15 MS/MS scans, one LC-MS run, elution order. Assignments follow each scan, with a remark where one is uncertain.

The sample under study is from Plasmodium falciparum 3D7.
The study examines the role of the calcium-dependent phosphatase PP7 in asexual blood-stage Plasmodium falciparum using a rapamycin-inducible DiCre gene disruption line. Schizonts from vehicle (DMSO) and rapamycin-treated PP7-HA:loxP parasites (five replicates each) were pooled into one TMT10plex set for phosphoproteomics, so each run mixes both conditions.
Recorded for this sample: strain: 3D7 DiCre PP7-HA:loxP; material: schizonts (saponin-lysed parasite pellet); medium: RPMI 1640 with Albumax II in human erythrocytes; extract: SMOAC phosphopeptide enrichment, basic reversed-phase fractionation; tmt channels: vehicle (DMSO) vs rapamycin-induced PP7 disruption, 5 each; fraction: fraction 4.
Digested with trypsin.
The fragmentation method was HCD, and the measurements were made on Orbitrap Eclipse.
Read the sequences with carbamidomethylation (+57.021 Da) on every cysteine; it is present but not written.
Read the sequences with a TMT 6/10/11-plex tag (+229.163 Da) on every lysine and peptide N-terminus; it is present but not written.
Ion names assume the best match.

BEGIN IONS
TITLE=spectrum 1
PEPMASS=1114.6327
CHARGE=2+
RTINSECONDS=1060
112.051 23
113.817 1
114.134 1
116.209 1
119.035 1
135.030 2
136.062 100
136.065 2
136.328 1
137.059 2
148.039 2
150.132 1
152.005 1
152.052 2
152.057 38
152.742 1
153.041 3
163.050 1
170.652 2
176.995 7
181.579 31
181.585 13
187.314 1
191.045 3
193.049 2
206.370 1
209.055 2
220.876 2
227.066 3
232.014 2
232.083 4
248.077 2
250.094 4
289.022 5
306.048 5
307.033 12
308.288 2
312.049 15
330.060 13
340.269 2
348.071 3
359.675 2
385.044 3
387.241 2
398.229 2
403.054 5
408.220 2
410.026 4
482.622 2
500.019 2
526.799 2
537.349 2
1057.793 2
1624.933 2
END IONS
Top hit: unidentified

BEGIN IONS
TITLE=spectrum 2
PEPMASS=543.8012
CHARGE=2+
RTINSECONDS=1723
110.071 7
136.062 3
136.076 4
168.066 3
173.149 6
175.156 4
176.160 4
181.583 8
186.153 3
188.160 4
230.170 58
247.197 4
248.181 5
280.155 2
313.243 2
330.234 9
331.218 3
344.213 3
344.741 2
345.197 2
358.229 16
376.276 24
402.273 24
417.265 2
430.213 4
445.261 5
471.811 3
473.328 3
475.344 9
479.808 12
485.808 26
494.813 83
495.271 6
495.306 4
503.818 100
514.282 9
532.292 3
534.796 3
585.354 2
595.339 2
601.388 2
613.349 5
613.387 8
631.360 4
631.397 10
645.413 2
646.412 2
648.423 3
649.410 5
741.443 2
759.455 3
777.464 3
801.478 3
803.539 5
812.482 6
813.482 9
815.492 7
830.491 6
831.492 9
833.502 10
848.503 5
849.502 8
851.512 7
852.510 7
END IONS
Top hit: not identified

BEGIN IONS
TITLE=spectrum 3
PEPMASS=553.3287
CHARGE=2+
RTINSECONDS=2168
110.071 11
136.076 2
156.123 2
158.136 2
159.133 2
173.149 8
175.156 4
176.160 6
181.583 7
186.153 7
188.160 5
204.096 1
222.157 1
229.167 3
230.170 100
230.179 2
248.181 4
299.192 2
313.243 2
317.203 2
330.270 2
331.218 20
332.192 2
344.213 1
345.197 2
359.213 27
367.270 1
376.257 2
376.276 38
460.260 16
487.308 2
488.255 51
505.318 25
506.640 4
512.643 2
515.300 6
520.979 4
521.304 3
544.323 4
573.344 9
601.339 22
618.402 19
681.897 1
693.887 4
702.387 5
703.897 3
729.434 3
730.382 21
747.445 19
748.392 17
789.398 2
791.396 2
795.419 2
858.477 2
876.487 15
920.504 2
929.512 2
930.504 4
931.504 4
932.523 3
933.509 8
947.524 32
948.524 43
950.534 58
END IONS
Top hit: no confident match

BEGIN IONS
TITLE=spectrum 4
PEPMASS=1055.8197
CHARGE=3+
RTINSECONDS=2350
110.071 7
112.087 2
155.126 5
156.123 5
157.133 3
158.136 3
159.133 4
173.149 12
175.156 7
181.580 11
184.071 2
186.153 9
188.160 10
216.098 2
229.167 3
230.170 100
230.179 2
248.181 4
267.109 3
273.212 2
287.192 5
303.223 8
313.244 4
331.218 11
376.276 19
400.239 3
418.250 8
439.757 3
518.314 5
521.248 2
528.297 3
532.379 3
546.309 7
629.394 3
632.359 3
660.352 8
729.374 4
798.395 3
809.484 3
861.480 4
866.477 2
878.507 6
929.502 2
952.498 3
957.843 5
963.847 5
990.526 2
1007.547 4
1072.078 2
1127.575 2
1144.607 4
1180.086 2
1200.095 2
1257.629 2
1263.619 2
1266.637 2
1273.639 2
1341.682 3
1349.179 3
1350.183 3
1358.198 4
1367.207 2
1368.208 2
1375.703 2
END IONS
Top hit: unidentified

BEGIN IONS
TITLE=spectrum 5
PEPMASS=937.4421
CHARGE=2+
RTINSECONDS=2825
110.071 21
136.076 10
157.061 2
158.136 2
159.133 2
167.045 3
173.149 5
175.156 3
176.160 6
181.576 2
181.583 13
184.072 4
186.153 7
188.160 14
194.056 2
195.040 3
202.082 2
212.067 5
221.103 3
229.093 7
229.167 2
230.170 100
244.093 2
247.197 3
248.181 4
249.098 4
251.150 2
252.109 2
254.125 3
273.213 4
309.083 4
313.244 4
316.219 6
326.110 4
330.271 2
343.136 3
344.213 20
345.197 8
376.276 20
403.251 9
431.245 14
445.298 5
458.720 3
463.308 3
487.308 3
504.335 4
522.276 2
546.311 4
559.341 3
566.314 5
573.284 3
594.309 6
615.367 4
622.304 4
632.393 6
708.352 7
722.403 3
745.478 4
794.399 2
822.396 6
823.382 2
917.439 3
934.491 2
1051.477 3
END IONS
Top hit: not identified

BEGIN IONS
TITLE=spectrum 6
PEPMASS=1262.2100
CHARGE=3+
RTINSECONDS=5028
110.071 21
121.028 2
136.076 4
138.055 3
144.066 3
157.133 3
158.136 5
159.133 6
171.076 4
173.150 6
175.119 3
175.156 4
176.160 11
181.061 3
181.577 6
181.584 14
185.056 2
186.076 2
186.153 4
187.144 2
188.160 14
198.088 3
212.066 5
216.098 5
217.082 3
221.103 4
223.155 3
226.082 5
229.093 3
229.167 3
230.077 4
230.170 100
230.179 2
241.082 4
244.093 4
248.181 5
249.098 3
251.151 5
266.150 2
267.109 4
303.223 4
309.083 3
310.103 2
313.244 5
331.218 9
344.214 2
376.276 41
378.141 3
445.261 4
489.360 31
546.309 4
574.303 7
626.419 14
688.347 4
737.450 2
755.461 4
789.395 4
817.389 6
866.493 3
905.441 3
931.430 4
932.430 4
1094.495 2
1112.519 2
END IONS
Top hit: unknown

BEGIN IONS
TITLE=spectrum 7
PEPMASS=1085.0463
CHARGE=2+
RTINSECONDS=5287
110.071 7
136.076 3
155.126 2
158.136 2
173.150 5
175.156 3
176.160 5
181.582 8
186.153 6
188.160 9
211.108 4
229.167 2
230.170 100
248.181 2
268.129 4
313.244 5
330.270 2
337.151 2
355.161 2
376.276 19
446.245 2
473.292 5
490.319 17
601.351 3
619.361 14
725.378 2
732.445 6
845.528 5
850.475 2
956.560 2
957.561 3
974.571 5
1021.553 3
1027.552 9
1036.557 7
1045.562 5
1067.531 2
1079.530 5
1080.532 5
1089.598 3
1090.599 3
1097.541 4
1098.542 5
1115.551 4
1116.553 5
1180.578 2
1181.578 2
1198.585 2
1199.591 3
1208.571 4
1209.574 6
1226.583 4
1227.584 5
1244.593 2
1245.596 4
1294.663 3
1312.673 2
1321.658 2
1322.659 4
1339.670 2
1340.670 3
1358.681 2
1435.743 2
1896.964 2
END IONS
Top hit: none found

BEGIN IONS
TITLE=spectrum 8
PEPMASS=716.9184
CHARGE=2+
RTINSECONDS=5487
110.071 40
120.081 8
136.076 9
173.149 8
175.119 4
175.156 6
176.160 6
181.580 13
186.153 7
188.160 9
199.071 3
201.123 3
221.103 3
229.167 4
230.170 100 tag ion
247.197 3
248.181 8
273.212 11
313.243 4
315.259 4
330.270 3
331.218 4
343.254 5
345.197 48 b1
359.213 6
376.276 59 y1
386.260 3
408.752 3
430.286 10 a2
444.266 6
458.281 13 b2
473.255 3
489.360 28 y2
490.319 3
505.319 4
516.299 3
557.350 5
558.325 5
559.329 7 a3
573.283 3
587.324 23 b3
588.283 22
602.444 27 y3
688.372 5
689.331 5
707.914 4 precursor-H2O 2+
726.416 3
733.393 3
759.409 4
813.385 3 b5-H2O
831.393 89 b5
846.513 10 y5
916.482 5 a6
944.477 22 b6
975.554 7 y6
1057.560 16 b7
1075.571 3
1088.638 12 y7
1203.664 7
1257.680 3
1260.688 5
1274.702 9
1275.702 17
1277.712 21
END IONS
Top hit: DLEEDILK
Chance of being right: 80%
Other possibilities: none

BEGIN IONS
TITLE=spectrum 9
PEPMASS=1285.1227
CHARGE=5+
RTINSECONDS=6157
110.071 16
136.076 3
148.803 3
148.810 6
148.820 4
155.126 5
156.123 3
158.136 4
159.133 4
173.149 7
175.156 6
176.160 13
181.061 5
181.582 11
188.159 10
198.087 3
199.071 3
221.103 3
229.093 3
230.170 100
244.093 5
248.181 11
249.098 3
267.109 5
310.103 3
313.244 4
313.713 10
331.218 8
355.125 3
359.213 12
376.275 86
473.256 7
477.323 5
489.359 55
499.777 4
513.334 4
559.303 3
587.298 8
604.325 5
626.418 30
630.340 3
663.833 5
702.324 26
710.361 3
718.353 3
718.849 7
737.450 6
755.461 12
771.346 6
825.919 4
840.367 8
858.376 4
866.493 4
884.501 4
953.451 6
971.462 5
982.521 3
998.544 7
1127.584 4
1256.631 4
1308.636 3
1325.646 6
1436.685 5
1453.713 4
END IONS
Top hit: no reliable match

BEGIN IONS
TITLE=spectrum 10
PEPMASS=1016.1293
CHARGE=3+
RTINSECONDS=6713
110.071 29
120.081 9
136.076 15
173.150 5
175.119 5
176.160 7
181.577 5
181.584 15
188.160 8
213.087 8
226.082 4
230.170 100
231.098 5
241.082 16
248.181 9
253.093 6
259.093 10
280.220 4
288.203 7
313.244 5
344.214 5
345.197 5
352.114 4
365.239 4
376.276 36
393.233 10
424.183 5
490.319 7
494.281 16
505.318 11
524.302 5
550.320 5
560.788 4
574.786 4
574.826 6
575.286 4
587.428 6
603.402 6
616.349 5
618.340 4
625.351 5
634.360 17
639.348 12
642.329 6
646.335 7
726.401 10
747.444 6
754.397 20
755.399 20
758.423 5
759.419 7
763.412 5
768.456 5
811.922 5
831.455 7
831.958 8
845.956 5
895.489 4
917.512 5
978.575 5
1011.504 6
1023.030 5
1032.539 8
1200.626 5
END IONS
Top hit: not identified

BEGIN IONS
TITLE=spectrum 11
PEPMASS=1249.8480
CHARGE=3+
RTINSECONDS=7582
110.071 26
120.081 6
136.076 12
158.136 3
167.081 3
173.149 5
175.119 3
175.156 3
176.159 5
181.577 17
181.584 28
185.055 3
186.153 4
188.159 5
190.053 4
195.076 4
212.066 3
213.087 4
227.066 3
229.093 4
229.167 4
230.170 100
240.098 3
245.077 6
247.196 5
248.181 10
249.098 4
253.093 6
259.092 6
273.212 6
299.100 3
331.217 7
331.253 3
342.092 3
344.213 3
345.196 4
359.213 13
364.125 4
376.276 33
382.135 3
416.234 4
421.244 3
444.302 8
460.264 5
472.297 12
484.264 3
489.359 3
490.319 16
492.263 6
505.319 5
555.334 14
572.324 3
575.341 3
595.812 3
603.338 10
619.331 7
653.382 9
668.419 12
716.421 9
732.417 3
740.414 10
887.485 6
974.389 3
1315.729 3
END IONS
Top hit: unidentified

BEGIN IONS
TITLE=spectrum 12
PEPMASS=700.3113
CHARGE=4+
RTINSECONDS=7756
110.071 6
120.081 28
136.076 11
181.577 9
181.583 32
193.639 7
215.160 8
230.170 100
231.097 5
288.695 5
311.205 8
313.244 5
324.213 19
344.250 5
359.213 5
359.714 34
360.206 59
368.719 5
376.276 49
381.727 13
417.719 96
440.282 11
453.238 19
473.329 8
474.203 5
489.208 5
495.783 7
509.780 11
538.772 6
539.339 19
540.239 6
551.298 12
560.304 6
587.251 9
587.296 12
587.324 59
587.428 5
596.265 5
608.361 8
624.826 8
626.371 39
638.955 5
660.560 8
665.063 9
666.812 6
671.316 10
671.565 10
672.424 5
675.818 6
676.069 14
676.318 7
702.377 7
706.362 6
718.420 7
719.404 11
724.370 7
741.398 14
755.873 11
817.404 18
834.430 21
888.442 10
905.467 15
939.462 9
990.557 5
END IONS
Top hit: not identified

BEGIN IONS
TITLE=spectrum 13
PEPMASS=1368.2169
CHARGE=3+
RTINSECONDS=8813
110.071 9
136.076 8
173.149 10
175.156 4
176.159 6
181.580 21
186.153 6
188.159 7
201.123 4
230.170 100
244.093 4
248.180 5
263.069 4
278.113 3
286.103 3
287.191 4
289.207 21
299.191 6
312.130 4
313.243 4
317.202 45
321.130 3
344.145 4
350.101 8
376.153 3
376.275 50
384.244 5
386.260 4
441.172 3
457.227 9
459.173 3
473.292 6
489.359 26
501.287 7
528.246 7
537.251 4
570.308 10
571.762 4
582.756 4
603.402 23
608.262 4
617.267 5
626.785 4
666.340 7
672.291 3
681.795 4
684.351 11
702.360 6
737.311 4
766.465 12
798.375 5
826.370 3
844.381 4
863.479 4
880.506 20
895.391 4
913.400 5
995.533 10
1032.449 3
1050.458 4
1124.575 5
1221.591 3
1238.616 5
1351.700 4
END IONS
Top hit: unassigned

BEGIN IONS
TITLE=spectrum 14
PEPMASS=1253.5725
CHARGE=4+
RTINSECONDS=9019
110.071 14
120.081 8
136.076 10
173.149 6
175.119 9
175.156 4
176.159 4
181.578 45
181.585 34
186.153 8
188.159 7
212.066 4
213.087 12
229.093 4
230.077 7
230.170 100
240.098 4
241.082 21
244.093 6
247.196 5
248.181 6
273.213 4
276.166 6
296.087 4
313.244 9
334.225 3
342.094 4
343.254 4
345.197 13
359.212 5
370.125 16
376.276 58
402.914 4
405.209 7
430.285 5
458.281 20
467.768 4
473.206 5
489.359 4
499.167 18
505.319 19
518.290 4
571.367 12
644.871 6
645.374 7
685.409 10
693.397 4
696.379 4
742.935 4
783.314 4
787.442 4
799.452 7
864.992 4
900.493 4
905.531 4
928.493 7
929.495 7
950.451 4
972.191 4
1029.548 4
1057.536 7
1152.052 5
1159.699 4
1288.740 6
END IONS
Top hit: unidentified

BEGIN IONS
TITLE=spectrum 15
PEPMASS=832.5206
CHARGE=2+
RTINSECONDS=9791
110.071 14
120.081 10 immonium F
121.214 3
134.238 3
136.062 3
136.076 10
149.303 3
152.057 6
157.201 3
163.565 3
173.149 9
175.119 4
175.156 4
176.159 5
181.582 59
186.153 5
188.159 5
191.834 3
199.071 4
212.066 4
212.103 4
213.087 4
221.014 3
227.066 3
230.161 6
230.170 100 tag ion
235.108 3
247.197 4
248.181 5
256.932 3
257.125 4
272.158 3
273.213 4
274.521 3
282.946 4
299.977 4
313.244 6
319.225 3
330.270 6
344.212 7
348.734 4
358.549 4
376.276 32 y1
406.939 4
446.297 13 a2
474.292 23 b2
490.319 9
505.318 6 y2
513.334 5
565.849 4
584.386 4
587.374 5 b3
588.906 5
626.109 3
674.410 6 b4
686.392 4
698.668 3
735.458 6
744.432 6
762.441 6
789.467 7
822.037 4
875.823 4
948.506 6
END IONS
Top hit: FPLSQKEK
Chance of being right: 60%
Other possibilities: none